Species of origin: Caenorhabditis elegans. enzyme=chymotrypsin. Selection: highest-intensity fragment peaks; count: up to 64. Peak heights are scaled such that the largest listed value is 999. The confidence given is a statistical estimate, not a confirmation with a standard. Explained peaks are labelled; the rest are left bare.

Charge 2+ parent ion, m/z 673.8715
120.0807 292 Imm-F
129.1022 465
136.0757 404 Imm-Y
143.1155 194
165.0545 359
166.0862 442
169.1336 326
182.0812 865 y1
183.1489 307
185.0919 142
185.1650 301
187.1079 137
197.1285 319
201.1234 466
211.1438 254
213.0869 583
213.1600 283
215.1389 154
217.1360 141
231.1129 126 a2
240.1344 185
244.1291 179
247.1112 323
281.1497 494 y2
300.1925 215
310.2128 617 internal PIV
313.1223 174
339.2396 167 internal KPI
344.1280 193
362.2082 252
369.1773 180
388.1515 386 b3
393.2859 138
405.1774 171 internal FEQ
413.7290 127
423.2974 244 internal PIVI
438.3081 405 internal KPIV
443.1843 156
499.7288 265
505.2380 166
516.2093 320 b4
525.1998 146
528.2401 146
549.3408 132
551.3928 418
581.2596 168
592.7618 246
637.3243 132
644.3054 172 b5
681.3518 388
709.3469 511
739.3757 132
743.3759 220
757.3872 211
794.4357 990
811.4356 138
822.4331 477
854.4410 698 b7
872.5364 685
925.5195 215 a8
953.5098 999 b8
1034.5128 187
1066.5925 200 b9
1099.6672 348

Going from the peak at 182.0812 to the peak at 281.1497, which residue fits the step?
The match is valine (V): gap 99.0685, residue mass 99.0684.

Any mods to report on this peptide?
Yes, it has cyclisation to pyroglutamate on the N-terminus.

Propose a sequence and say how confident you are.
[Gln->pyro-Glu]-QFEQKPIVIVY (confidence 99%)